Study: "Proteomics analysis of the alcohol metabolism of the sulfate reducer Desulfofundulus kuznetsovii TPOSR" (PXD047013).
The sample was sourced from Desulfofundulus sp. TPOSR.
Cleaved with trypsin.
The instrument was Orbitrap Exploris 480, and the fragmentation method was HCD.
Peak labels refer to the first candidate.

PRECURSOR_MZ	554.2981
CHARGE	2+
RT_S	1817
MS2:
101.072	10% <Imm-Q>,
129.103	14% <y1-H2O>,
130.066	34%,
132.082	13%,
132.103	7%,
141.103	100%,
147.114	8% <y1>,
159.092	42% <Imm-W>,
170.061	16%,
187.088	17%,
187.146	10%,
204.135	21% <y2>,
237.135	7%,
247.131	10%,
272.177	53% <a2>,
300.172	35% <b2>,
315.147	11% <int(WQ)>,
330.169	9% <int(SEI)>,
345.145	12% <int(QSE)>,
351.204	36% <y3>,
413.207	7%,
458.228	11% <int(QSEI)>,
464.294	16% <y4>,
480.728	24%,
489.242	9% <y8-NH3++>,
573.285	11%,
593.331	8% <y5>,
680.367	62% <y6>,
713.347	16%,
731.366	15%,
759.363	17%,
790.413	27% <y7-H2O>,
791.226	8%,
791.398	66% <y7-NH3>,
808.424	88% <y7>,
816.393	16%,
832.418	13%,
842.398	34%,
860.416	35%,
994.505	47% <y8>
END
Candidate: IWQSEIFGK
How sure: 0.99
PTMs: none
Calculated monoisotopic mass: 1106.5760 Da
Precursor mass error: +5.1 ppm
Explained intensity: 59%
Backbone bonds with an ion: 8 of 8
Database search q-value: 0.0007
Observed mass: 1106.582 Da
Residues whose order the peaks leave open: none